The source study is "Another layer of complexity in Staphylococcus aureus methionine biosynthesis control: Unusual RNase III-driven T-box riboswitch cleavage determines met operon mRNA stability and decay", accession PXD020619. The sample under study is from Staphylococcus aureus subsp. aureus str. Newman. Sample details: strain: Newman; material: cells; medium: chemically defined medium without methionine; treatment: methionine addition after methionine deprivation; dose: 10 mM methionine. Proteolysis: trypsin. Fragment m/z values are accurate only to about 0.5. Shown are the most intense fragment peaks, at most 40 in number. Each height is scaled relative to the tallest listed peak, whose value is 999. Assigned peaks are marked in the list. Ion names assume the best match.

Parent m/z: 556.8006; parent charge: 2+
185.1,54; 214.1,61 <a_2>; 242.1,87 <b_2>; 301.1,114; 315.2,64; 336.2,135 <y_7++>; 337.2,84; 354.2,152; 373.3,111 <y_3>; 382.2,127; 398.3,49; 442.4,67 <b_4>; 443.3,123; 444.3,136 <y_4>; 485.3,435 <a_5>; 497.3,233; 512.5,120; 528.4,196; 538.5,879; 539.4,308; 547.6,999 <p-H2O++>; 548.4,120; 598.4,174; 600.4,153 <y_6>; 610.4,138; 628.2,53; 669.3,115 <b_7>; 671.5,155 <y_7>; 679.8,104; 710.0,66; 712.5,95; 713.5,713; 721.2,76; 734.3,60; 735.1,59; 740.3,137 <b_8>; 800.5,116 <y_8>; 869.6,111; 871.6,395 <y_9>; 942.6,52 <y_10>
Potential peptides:
1. [Carbamidomethyl]-LAAEAGVAPEK | 0.70